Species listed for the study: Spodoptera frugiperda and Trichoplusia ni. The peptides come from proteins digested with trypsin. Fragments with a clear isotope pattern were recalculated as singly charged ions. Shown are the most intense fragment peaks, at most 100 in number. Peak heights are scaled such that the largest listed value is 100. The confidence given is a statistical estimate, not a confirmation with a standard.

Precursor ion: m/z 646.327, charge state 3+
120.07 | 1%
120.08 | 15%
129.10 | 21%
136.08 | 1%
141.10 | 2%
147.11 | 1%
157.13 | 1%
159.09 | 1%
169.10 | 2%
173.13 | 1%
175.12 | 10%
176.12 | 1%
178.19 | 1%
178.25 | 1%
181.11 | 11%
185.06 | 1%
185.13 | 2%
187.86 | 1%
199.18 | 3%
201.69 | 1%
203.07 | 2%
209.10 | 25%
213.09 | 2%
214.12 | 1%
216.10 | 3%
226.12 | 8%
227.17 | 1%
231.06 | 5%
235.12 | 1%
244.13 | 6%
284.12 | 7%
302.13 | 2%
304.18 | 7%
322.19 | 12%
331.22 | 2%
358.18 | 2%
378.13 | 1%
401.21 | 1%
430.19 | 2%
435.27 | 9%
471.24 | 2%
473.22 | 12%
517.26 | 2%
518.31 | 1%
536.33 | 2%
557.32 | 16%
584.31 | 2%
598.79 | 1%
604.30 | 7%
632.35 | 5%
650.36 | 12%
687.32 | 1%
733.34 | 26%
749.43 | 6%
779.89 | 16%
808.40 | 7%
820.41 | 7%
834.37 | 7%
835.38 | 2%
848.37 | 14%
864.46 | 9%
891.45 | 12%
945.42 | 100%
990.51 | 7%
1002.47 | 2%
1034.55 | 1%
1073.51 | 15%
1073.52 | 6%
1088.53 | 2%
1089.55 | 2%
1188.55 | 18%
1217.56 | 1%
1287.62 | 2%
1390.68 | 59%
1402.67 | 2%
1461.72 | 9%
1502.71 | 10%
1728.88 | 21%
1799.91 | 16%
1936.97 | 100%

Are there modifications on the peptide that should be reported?
No, nothing to report.

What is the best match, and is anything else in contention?
HAIITNVDKPDEGWWR (confidence 0.99)

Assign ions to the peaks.
m/z 175.12: y1
m/z 604.30: y4
m/z 733.34: y5
m/z 848.37: y6
m/z 945.42: y7
m/z 473.22: y7++
m/z 1073.52: y8
m/z 1188.55: y9
m/z 1287.62: y10
m/z 1502.71: y12
m/z 808.40: y13++
m/z 1728.88: y14
m/z 1799.91: y15
m/z 209.10: b2
m/z 322.19: b3
m/z 435.27: b4
m/z 536.33: b5
m/z 650.36: b6
m/z 749.43: b7
m/z 864.46: b8
m/z 891.45: y15-H2O++
m/z 304.18: b3-H2O
m/z 518.31: b5-H2O
m/z 632.35: b6-H2O
m/z 779.89: b14-H2O++
m/z 181.11: a2
m/z 1936.97: p
m/z 157.13: internal AI-CO
m/z 185.13: internal AI
m/z 213.09: internal PD
m/z 214.12: internal NV
m/z 216.10: internal TN
m/z 244.13: internal DK
m/z 430.19: internal GWW
m/z 159.09: imm(W)

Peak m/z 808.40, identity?
m/z 808.40 = y13++; the last 13 residues (ITNVDKPDEGWWR), charge 2+.

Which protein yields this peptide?
1-phosphatidylinositol 4,5-bisphosphate phosphodiesterase gamma (LOC113505041, A0A7E5WSW5, Trichoplusia ni), residues 801 to 816.